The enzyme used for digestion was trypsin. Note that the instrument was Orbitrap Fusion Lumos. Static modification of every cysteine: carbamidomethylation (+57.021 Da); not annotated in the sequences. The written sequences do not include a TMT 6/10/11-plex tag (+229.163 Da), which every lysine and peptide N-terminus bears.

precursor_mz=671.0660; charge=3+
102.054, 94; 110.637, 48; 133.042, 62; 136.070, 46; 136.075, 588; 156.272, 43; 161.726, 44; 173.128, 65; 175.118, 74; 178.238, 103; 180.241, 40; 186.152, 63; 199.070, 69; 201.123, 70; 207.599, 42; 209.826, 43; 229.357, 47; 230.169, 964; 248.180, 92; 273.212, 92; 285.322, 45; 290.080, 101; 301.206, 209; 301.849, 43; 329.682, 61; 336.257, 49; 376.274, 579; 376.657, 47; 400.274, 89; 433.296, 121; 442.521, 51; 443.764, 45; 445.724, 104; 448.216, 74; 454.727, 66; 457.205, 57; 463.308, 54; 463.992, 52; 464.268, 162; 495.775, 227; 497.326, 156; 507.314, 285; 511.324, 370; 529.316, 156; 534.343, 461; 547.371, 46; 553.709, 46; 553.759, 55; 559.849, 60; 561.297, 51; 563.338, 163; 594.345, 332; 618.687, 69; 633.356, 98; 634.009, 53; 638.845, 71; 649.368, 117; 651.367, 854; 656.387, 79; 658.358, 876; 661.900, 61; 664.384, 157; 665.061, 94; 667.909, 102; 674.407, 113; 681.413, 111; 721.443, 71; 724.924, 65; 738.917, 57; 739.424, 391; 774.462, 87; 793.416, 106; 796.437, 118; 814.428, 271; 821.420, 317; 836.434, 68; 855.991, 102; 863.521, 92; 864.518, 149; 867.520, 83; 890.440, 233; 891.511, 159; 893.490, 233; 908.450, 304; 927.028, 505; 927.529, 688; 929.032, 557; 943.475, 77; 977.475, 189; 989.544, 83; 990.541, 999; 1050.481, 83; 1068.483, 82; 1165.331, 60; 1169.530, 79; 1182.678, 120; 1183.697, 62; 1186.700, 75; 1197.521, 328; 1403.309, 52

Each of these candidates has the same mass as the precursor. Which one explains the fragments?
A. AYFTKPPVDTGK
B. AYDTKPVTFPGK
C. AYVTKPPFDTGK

C
Matches (b and y ions) = 9 for A, 6 for B and 19 for C.

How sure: confident
Labelled peaks:
990.541	y7
230.169	tag ion
136.075	imm. Y
376.274	y1
534.343	y3
739.424	b9^2
511.324	b5^2
893.490	y6
495.775	y7^2
301.206	b1
563.338	b3
464.268	b2
664.384	b4
433.296	y2
796.437	y5
649.368	y4
674.407	y8^2
855.991	y11^2
665.061	p-H2O^3
273.212	a1
774.462	y10^2
721.443	internal YVTK
724.924	y9^2
559.849	b6^2
457.205	internal PPFD